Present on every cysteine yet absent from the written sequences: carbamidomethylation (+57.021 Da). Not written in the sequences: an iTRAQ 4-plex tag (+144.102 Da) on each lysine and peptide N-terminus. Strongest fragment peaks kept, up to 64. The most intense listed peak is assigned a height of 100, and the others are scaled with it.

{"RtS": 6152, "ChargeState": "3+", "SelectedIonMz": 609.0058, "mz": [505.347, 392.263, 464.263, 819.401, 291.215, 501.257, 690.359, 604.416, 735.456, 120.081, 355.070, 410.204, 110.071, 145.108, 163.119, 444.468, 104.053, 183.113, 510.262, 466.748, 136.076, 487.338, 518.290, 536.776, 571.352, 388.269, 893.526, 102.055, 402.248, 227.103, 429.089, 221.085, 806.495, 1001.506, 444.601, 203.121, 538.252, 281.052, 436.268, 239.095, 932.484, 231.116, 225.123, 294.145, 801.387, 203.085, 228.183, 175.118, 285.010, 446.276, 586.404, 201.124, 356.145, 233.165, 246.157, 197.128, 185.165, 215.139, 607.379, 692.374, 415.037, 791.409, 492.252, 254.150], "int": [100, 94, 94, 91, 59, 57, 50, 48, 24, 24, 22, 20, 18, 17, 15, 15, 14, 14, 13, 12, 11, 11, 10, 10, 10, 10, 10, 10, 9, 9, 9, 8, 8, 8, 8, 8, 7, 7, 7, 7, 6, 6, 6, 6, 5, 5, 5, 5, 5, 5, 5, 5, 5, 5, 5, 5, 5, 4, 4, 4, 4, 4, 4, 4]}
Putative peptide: TFAPEEISAMVLTK (high, 99%)
Chemical formula: C77[13C]6H137N17[15N]2O24S
Calculated mass: 1823.9947 Da
Precursor mass error: +0.5 ppm
Share of listed intensity explained: 69%
Bonds covered: 11 of 13
Species: Homo sapiens
Residues the ladder does not order: F2-A3, P4-E5
Fragment matches:
y1 291.215
y2 392.263
y3 505.347
y4 604.416
y5 735.456
y6 806.495
y7 893.526
b1 246.157
b3 464.263
b5 690.359
b6 819.401
b7 932.484
y3-18 487.338
y4-18 586.404
b6-18 801.387
b8-18 1001.506
a3 436.268
a6 791.409
int(IS-18) 183.113
int(LT-18) 197.128
int(IS) 201.124
int(AM) 203.085
int(MV-28) 203.121
int(LT) 215.139
int(PE) 227.103
int(MV) 231.116
int(PEE) 356.145
imm. E 102.055
imm. M 104.053
imm. F 120.081
tag ion 145.108

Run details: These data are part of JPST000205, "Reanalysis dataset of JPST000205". The sample derives from Homo sapiens. iTRAQ 4-plex labelled peptides from HCT116 clones, SCX fractionation, reversed-phase LC-MS/MS on LTQ Orbitrap Velos with HCD (and CID) fragmentation. The sample: strain: HCT116; material: cells; health: colorectal cancer; itraq mix: metastatic clone (116, 117) vs non-metastatic parent clone (114, 115). The protease here was trypsin. Acquisition instrument: LTQ Orbitrap Velos.